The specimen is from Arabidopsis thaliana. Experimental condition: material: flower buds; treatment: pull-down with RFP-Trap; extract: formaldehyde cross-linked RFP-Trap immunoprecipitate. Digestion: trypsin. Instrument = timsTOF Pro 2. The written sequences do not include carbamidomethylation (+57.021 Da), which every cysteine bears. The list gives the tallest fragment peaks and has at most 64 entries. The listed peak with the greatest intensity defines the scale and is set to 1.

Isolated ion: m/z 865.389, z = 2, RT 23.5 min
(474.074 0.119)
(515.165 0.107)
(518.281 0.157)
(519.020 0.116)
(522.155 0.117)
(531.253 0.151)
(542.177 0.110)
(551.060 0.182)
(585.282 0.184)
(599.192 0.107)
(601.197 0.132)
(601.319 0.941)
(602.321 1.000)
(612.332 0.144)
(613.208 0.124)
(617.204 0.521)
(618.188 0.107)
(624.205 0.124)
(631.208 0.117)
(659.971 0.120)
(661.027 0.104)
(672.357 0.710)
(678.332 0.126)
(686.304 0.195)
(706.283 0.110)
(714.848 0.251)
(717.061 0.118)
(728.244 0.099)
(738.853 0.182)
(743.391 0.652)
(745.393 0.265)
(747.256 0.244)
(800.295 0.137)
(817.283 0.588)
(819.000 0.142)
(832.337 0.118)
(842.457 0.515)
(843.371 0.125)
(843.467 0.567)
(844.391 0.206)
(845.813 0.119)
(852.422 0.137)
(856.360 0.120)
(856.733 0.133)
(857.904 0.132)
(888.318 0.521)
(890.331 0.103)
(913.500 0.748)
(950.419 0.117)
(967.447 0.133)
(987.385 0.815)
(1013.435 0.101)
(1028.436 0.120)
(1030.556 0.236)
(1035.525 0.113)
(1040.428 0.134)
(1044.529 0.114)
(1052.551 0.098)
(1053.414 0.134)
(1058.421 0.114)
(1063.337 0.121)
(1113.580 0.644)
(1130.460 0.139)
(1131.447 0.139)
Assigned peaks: 601.319 [y5] | 672.357 [y6 +A] | 743.391 [y7 +A] | 842.457 [y8 +V] | 913.500 [y9 +A] | 1113.580 [y11 +EA] | 714.848 [y14^2+ +EGE] | 617.204 [b6] | 817.283 [b8 +EA] | 888.318 [b9 +A] | 987.385 [b10 +V] | 1058.421 [b11 +A] | 599.192 [b6-H2O] | 728.244 [b7-H2O] | 1040.428 [b11-H2O]
Peptide: DGEEGEEAAVAAPEEVK, 90%
PTMs: none | Monoisotopic mass: 1728.7690 Da | Backbone bonds with an ion: 7 of 16 | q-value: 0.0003 | Protein match: Small ribosomal subunit protein eS8z (RPS8A, Q93VG5) | Protein positions: 135-151 | Organism: Arabidopsis thaliana | Precursor neutral mass: 1728.763 Da | Order taken from the database: D1-E3, E4-E6, E7-A8, P13-K17